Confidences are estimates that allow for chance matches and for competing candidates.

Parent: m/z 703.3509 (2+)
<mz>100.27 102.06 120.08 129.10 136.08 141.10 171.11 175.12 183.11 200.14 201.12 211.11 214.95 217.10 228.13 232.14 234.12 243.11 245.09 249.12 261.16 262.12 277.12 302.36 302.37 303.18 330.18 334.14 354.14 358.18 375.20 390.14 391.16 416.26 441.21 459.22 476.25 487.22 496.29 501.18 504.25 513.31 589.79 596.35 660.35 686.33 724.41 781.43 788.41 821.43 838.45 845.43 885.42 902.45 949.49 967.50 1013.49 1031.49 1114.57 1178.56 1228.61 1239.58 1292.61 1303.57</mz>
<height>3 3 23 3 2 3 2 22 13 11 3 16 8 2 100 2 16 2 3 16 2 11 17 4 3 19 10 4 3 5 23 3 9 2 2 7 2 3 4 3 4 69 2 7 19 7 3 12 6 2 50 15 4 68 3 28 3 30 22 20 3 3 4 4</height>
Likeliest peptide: INFEGGQM(+15.99)PIQR
Estimated confidence: high
Chemical formula: C60H96N18O19S
Monoisotopic mass: 1404.6820 Da
Matched intensity: 87%
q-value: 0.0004
Protein match: Large ribosomal subunit protein uL15 (rplO, Q5ZYM4)
Neutral mass: 1404.687 Da
Stretches of unproven order: none
Fragment matches: 102.06 Imm-E; 120.08 Imm-F; 175.12 y1; 200.14 a2; 211.11 b2-NH3; 228.13 b2; 234.12 int. NF-CO; 243.11 int. GGQ; 249.12 int. FE-CO; 262.12 int. NF; 277.12 int. FE; 303.18 y2; 334.14 int. FEG; 358.18 b3-NH3; 375.20 b3; 390.14 int. GGQM(+15.99); 391.16 int. NFE; 416.26 y3; 476.25 a4; 487.22 b4-NH3; 496.29 y4-NH3; 504.25 b4; 513.31 y4; 589.79 y10^2+; 596.35 y5-CH4SO; 660.35 y5; 724.41 y6-CH4SO; 781.43 y7-CH4SO; 788.41 y6; 838.45 y8-CH4SO; 845.43 y7; 885.42 y8-NH3; 902.45 y8; 967.50 y9-CH4SO; 1013.49 y9-H2O; 1031.49 y9; 1114.57 y10-CH4SO; 1178.56 y10; 1228.61 y11-CH4SO; 1292.61 y11

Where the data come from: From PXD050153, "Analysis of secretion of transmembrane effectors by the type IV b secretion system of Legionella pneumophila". The biological source of the sample is Legionella pneumophila. Protease used: trypsin. Run on Q Exactive, fragmented with HCD.